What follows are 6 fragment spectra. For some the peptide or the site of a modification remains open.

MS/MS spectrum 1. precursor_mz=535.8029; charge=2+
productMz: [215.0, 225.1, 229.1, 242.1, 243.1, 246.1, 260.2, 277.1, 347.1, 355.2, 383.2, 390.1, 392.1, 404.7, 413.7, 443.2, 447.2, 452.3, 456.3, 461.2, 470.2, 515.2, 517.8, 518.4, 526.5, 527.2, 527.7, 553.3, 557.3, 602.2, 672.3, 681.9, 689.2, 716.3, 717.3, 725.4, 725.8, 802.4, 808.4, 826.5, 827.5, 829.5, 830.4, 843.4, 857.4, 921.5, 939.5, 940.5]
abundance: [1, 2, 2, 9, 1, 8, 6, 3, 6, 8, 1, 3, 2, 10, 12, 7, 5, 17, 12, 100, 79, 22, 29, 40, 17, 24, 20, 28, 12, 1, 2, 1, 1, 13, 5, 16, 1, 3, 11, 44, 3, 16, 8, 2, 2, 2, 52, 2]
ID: LQIYPPPSR
Posterior probability: 98%
Alternative assignments: none found
Molecular formula: C50H79N13O13; Explained intensity: 41%; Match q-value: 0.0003; Source protein: Serine/threonine-protein kinase KIN28 (KIN28, P06242); Precursor neutral mass: 1069.591 Da
Labelled peaks: 225.1 (b(2)-NH3) | 242.1 (b(2)) | 277.1 (y(5)²⁺) | 355.2 (b(3)) | 456.3 (y(4)) | 470.2 (y(8)-H2O²⁺) | 518.4 (b(4)) | 553.3 (y(5)) | 716.3 (y(6)) | 717.3 (y(6) isotope) | 829.5 (y(7)) | 830.4 (y(7) isotope) | 939.5 (y(8)-H2O)

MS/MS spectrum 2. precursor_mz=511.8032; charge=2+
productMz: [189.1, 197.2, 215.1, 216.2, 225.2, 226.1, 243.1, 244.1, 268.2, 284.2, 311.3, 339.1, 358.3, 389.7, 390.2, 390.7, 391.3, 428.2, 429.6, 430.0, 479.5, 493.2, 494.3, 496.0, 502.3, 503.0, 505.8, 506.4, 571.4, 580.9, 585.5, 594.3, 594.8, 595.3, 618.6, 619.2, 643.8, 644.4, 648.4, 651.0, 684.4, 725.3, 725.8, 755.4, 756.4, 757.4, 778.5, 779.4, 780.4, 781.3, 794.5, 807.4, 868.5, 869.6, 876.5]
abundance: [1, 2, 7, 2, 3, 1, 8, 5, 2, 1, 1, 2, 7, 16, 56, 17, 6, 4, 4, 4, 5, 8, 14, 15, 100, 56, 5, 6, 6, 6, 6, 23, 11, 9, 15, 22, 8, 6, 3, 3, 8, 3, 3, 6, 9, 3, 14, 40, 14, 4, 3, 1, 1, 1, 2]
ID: GPLAVNIPNK
Posterior probability: 75%
Alternative assignments: GPLAVNINPK, 5%; something unlisted, 20%
The peaks leave doubt about the order of one residue pair.
Precursor neutral mass: 1021.592 Da
Labelled peaks (best match): 243.1 (y(2)-H2O) | 268.2 (b(3)) | 339.1 (b(4)) | 358.3 (y(3)) | 503.0 (prec-H2O²⁺) | 585.5 (y(5)) | 648.4 (b(7)-NH3) | 684.4 (y(6)) | 755.4 (y(7)) | 876.5 (b(9))

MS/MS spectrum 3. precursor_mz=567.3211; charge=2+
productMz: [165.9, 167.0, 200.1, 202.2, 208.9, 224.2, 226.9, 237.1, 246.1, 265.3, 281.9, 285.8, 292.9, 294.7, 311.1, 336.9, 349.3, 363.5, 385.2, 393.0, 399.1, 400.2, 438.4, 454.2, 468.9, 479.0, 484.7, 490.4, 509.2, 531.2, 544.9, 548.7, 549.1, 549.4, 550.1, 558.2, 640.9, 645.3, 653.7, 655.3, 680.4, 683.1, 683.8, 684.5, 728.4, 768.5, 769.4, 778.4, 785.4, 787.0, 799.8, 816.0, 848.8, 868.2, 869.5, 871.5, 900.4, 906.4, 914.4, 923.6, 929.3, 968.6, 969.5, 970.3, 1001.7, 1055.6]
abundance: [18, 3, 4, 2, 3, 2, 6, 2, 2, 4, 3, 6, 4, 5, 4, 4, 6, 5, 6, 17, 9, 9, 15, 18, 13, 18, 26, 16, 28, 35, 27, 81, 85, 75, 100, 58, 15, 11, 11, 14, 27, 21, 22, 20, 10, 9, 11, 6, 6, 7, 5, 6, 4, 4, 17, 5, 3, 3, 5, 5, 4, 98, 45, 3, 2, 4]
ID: no reliable match
Precursor neutral mass: 1132.628 Da

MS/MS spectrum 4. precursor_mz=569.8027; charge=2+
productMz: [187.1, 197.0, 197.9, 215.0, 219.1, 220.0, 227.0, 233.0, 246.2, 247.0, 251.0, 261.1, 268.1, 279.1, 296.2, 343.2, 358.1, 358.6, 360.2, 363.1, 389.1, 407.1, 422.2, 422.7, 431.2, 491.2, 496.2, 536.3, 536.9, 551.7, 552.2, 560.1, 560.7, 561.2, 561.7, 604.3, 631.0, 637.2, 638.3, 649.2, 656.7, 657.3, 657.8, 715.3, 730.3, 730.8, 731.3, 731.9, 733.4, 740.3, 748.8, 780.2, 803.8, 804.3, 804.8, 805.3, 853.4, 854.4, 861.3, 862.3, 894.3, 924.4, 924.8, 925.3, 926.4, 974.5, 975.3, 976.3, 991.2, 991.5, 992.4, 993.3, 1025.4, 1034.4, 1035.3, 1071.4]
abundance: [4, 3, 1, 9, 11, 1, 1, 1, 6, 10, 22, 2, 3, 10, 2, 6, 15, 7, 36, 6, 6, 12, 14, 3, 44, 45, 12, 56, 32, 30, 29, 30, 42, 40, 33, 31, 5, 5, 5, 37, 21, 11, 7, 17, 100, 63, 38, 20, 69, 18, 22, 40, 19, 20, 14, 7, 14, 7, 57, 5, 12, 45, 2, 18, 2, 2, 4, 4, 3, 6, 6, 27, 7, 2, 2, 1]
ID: unidentified
Precursor neutral mass: 1137.591 Da

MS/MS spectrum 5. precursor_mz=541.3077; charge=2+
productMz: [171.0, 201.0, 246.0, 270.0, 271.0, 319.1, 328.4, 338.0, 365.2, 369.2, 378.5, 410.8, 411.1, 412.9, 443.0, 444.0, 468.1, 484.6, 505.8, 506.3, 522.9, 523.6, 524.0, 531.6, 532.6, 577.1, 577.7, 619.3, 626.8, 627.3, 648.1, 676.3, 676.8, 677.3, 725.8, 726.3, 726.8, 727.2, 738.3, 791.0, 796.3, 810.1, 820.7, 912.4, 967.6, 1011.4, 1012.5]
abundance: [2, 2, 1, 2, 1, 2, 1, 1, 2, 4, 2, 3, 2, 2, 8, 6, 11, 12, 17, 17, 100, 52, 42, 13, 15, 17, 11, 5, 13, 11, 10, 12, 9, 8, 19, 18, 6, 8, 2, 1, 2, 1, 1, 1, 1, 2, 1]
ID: unknown
Precursor neutral mass: 1080.601 Da

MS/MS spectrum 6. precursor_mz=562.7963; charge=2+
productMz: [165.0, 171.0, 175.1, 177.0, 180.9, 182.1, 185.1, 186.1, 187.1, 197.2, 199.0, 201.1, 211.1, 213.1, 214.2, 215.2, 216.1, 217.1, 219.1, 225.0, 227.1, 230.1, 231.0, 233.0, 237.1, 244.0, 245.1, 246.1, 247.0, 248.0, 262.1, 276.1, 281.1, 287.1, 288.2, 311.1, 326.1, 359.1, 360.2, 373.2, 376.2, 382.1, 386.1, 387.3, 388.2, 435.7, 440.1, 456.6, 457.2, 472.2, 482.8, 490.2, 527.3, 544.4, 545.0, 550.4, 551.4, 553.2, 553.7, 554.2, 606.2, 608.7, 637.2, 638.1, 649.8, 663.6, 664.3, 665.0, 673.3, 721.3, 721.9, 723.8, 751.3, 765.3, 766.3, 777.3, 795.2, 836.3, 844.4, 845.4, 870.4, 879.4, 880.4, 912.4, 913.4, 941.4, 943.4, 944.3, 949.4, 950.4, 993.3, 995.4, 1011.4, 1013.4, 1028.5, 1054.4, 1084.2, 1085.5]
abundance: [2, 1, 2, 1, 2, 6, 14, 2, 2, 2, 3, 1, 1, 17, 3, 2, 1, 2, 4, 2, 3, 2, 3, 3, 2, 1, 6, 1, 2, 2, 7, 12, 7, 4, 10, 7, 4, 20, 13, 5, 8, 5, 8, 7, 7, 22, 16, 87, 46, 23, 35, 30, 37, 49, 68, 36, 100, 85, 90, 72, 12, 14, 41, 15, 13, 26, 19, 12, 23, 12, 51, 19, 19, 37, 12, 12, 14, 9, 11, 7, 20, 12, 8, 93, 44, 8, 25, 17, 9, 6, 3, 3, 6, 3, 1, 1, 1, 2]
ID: IVFQFNNSR
Posterior probability: 98%
Alternative assignments: none found
Molecular formula: C51H77N15O14; Explained intensity: 34%; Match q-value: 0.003; Source protein: Nucleoporin NIC96 (NIC96, P34077); Precursor neutral mass: 1123.578 Da
Labelled peaks: 175.1 (y(1)) | 185.1 (a(2)) | 213.1 (b(2)) | 245.1 (y(2)-NH3) | 262.1 (y(2)) | 359.1 (y(3)-NH3) | 376.2 (y(3)) | 456.6 (y(7)²⁺) | 472.2 (y(4)-H2O) | 490.2 (y(4)) | 553.7 (prec-H2O²⁺) | 637.2 (y(5)) | 638.1 (y(5) isotope) | 721.3 (a(6)) | 765.3 (y(6)) | 766.3 (y(6) isotope) | 912.4 (y(7)) | 913.4 (y(7) isotope) | 1011.4 (y(8))

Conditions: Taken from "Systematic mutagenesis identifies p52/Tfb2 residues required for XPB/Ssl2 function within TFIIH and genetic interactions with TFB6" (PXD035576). Sample organism: Saccharomyces cerevisiae. Protein digestion was performed with trypsin. Instrument for these spectra: Orbitrap Eclipse. Fragment masses are of low resolution, good to about 0.5 m/z.